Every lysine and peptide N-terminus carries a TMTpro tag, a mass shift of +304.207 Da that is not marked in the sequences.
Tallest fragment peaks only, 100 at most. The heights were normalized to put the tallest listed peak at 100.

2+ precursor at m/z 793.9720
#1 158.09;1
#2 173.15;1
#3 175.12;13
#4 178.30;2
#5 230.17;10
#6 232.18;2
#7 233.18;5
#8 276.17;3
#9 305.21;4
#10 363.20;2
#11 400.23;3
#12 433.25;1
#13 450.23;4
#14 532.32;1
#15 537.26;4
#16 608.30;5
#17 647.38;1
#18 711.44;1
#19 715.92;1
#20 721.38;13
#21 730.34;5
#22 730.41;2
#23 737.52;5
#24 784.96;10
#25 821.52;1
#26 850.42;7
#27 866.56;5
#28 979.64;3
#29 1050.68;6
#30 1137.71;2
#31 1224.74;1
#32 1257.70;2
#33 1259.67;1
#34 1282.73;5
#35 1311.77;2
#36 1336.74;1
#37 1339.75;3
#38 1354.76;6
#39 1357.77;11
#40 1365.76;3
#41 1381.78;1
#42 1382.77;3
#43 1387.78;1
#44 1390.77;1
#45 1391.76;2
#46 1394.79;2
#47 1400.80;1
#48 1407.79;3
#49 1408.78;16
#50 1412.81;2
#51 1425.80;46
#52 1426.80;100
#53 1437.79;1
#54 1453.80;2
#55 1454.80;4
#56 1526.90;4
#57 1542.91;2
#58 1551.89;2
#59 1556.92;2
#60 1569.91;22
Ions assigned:
| m/z | ion |
|---|---|
| 175.12 | y1 +R |
| 276.17 | y2 +T |
| 363.20 | y3 +S |
| 450.23 | y4 +S |
| 537.26 | y5 +S |
| 608.30 | y6 +A |
| 721.38 | y7 +L |
| 850.42 | y8 +E |
| 737.52 | b1 +K |
| 866.56 | b2 +E |
| 979.64 | b3 +L |
| 1050.68 | b4 +A |
| 1137.71 | b5 +S |
| 1224.74 | b6 +S |
| 1311.77 | b7 +S |
| 1412.81 | b8 +T |
| 158.09 | y1-NH3 |
| 647.38 | b7-H2O²⁺ |
| 784.96 | precursor-H2O²⁺ |
| 305.21 | tag ion |
Shortlist:
* KELASSSTR (confident, 99%)
Precursor error: +0.6 ppm
Bonds covered: 8 of 8
From protein: Collagen alpha-1(XVII) chain (Col17a1, Q07563)
Residues: 125-133
Organism: Mus musculus
Precursor neutral mass: 1585.929 Da
Order not fixed by the main ion series: none

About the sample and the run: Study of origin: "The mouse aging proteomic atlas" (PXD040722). The sample material stems from Mus musculus. Proteins were proteolysed with trypsin. Which instrument? Orbitrap Fusion Lumos.